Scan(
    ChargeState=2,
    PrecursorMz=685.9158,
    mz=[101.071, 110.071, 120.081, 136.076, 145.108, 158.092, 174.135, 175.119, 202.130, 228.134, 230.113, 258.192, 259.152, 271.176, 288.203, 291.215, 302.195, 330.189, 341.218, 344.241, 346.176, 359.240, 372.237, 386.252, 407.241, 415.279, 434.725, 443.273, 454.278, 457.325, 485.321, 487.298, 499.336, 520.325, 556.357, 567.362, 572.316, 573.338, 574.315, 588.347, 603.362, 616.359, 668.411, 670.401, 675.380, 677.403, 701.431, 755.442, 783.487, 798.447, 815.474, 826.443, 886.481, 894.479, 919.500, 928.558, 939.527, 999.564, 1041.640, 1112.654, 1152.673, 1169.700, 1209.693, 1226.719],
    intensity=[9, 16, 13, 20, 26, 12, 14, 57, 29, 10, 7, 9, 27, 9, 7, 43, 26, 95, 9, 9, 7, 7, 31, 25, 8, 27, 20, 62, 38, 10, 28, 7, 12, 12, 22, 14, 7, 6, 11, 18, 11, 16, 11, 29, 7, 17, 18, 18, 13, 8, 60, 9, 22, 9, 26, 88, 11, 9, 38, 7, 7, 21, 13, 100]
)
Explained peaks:
101.071	imm. Q
145.108	intact tag
158.092	y1-NH3
174.135	a1
175.119	y1
202.130	b1
228.134	int LN
230.113	int TQ
271.176	y2-NH3
288.203	y2
302.195	a2
330.189	b2
341.218	int ILN
359.240	y3
415.279	a3
443.273	b3
487.298	y4
556.357	b4
588.347	y5
670.401	b5
677.403	precursor-NH3²⁺
701.431	y6
783.487	b6
798.447	y7-NH3
815.474	y7
928.558	y8
1041.640	y9
1152.673	y10-NH3
1169.700	y10
Interpretation: (+144.10)-GQILNLTQALR
Assignment confidence: very strong
PTMs: an iTRAQ 4-plex tag on the N-terminus; Calculated mass: 1369.8163 Da; Explained intensity: 54%; Source protein: Phosphatidylinositol 4-kinase type 2-beta (Pi4k2b, Q8CBQ5); Protein positions: 411-421

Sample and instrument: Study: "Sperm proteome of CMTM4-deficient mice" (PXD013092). Taxon: Mus musculus. Sample conditions: material: sperm; itraq mix: Cmtm4 knockout and wild type. The peptides result from digestion with trypsin. Measurements were performed with Q Exactive as the instrument.